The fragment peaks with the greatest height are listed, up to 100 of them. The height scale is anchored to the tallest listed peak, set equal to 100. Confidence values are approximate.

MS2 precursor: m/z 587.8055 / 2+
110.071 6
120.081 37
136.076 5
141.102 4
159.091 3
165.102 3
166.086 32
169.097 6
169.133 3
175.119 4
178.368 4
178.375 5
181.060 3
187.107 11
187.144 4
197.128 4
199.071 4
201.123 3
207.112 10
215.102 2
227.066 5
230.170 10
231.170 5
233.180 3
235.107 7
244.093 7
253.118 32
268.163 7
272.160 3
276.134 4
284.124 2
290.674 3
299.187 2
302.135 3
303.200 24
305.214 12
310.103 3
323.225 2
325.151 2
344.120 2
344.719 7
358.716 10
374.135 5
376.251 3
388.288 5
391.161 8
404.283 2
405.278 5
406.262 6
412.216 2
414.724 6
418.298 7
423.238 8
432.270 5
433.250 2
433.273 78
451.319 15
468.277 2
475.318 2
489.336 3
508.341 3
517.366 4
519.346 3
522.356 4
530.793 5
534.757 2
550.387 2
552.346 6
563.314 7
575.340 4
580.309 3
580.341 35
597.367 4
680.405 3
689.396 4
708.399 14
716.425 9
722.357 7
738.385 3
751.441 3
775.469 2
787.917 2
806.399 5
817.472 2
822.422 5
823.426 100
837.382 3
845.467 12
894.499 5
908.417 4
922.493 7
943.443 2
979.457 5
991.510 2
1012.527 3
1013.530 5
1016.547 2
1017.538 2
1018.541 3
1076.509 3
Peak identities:
- y1, 166.09
- y2, 253.12
- b1, 433.27
- b2, 580.34
- b3, 708.40
- b4, 823.43
- b5, 922.49
- y2-H2O, 235.11
- b2-NH3, 563.31
- b4-NH3, 806.40
- b6-H2O, 991.51
- a1, 405.28
- a2, 552.35
- a3, 680.41
- a5, 894.50
- int VS-H2O, 169.10
- int VS, 187.11
- int DV, 215.10
- int QD, 244.09
- int FQ, 276.13
- int DVS-H2O, 284.12
- int DVS, 302.14
- int FQD, 391.16
- F immonium, 120.08
- cleaved tag, 305.21
Peptide: [TMTpro]-QFQDVSF (0.98)
PTMs: a TMTpro tag on the N-terminus
Precursor mass error: -2.2 ppm
Matched intensity: 56%
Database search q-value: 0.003
From protein: Endoplasmic reticulum resident protein 27 (Erp27, Q9D8U3)
Protein's organism: Mus musculus
Precursor neutral mass: 1173.596 Da

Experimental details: Material from Mus musculus was analysed. Pancreas ground under liquid nitrogen, lysed with SDC, S-trap tryptic digestion, TMTpro 16-plex labelling, Fe-NTA phosphopeptide enrichment, nanoLC Orbitrap Fusion Lumos with FAIMS, DDA hrMS2. Conditions of this sample: material: pancreas tissue; extract: phosphopeptide enrichment (Fe-NTA). The proteins had been digested by trypsin. Fragmentation by HCD; spectra measured on Orbitrap Fusion Lumos.